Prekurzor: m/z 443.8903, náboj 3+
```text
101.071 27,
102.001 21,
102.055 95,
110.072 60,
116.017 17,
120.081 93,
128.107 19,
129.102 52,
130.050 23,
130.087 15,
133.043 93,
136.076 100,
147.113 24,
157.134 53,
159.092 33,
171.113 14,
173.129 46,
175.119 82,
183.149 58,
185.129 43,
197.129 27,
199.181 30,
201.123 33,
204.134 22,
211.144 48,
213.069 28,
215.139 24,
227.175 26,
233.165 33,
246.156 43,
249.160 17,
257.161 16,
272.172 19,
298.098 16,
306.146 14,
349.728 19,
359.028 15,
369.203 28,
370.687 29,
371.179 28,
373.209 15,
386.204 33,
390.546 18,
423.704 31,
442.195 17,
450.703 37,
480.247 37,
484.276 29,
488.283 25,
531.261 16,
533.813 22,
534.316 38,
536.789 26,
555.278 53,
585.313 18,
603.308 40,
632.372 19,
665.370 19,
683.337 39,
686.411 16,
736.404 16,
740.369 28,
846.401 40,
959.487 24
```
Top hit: C(+57.02)PLLYQWH(+57.02)R
Reliability: 90%
Lower-ranked matches: none close
PTMs: carbamidomethylation on C1 and carbamidomethylation on H8; Monoisotopic mass: 1328.6448 Da; Cleavages seen: 8 of 8; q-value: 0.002; Protein: LanC-like protein 2 (LANCL2, Q9NS86); Position in protein: 248-256; Organism: Homo sapiens; Order not shown by the fragments: none
Identified fragments:
ion	m/z
imm. Q	101.071
imm. H	110.072
a1	133.043
imm. Y	136.076
imm. W	159.092
y1	175.119
y2	369.203
b3	371.179
y8^3	390.546
y5^2	423.704
y6^2	480.247
y7^2	536.789
y3	555.278
y8^2	585.313
y4	683.337
y5	846.401
y6	959.487

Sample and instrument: Species: Homo sapiens. Enzyme used for proteolysis: trypsin. Acquisition details: instrument Q Exactive Plus, fragmentation HCD.